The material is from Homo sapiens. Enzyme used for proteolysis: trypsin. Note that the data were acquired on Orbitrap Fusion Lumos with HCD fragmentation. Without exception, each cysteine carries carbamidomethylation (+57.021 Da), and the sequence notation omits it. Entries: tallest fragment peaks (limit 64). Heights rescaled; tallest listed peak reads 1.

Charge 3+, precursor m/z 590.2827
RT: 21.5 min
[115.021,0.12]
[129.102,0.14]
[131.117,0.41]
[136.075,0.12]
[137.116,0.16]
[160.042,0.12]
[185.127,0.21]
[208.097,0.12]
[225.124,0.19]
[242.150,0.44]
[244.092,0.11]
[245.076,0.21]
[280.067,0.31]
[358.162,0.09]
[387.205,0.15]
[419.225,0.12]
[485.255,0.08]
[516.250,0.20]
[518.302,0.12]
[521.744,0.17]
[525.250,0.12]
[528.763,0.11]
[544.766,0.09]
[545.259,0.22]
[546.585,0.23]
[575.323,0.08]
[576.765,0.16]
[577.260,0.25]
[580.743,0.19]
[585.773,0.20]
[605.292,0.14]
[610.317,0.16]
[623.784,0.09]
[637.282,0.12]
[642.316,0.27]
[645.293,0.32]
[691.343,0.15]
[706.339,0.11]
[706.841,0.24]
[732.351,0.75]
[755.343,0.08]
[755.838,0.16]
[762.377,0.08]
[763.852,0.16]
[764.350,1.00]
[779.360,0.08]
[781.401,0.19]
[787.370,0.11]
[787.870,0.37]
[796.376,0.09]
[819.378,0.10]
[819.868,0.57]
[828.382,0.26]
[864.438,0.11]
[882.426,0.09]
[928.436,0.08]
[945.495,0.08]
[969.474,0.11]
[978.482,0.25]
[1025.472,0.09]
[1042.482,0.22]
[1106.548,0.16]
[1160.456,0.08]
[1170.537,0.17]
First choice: LQDEIQNM[Oxidation]K[Label:13C(6)15N(2)]EEMAR[Label:13C(6)15N(4)]
Est. probability: 0.99
Mods: oxidation on M8, a heavy SILAC label on K9 and a heavy SILAC label on R14; Molecular formula: C58[13C]12H119N15[15N]6O27S2; Mass error: +0.7 ppm; From protein: Vimentin (VIM, P08670); Neutral mass: 1767.826 Da; Order taken from the database: M12-A13
Explained peaks:
[115.021,0.12] none
[129.102,0.14] none
[131.117,0.41] none
[136.075,0.12] none
[137.116,0.16] none
[160.042,0.12] none
[185.127,0.21] y1
[208.097,0.12] none
[225.124,0.19] b2-NH3
[242.150,0.44] b2
[244.092,0.11] internal QD
[245.076,0.21] internal DE
[280.067,0.31] none
[358.162,0.09] internal DEI
[387.205,0.15] y3
[419.225,0.12] none
[485.255,0.08] none
[516.250,0.20] y4
[518.302,0.12] none
[521.744,0.17] y8^2+
[525.250,0.12] none
[528.763,0.11] none
[544.766,0.09] none
[545.259,0.22] none
[546.585,0.23] none
[575.323,0.08] none
[576.765,0.16] y9-H2O^2+
[577.260,0.25] y9-NH3^2+
[580.743,0.19] none
[585.773,0.20] y9^2+
[605.292,0.14] none
[610.317,0.16] y10-CH4SO^2+
[623.784,0.09] none
[637.282,0.12] none
[642.316,0.27] y10^2+
[645.293,0.32] y5
[691.343,0.15] none
[706.339,0.11] none
[706.841,0.24] y11^2+
[732.351,0.75] y12-CH4SO^2+
[755.343,0.08] y12-H2O^2+
[755.838,0.16] y12-NH3^2+
[762.377,0.08] none
[763.852,0.16] none
[764.350,1.00] y12^2+
[779.360,0.08] none
[781.401,0.19] y6
[787.370,0.11] none
[787.870,0.37] none
[796.376,0.09] y13-CH4SO^2+
[819.378,0.10] y13-H2O^2+
[819.868,0.57] y13-NH3^2+
[828.382,0.26] y13^2+
[864.438,0.11] y7-CH4SO
[882.426,0.09] none
[928.436,0.08] y7
[945.495,0.08] none
[969.474,0.11] none
[978.482,0.25] y8-CH4SO
[1025.472,0.09] none
[1042.482,0.22] y8
[1106.548,0.16] b9-H2O
[1160.456,0.08] none
[1170.537,0.17] y9